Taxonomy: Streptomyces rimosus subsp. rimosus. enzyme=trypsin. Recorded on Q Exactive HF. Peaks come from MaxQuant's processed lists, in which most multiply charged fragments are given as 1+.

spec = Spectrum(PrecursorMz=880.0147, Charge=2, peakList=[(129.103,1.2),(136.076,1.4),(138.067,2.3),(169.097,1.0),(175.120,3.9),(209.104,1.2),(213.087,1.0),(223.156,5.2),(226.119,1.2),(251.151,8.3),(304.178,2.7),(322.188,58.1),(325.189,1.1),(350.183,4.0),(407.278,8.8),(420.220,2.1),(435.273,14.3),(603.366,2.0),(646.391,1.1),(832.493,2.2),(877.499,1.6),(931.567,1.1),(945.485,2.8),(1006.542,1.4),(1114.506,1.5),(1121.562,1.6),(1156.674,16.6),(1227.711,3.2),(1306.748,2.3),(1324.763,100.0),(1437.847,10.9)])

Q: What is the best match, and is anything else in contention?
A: LAHLPAPQVSVLIGTSR (99%)

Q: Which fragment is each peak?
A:
1324.763 y13
322.188 b3
1156.674 y11
435.273 b4
1437.847 y14
407.278 a4
251.151 HL internal
223.156 HL-CO internal
175.120 y1
1227.711 y12
304.178 b3-H2O
1306.748 y13-H2O
832.493 y8
420.220 y4
603.366 b6
209.104 AH internal
226.119 PQ internal
931.567 y9
646.391 y6
325.189 PQV internal
169.097 PA internal

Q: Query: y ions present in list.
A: y1, y4, y6, y8, y9, y11, y12, y13 and y14.